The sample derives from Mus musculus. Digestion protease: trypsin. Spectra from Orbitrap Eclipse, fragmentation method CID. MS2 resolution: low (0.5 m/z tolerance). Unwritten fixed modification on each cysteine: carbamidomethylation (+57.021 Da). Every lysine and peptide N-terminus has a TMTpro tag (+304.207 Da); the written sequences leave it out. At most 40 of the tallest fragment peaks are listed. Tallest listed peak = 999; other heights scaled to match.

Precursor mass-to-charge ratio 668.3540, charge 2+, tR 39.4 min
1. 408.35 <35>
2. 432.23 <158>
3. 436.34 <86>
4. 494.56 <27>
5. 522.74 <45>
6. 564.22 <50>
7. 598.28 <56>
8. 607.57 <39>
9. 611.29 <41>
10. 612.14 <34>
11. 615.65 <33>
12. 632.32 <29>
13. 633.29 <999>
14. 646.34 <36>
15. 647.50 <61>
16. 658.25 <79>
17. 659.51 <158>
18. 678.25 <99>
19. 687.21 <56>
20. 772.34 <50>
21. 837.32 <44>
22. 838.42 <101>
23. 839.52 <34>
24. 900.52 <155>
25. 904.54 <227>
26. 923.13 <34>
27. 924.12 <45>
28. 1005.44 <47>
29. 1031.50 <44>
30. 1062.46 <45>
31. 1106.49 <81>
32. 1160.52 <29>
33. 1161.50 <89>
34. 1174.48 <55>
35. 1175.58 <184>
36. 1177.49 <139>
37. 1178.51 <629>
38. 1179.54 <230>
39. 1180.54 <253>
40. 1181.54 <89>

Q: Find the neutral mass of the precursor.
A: 1334.693 Da, the result of (m/z minus 1.00728) times 2.

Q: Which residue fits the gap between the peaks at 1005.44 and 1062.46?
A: It works out to 57.02, which fits glycine (G) (residue mass 57.02).

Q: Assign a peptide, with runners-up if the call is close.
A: {"MQNPETGVR": "99%"}

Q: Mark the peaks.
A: 904.54 (b5), 659.51 (precursor-H2O++), 432.23 (y4), 900.52 (y8), 678.25 (b3), 1161.50 (b8), 436.34 (b1), 658.25 (y6), 772.34 (y7), 564.22 (b2), 1005.44 (b6), 1062.46 (b7), 408.35 (a1)

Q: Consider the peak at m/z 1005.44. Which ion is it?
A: It is b6 at m/z 1005.44: the first 6 residues (MQNPET), charge 1+.

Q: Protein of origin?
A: Regulator of G-protein signaling 9 (Rgs9, O54828), residues 27 to 35.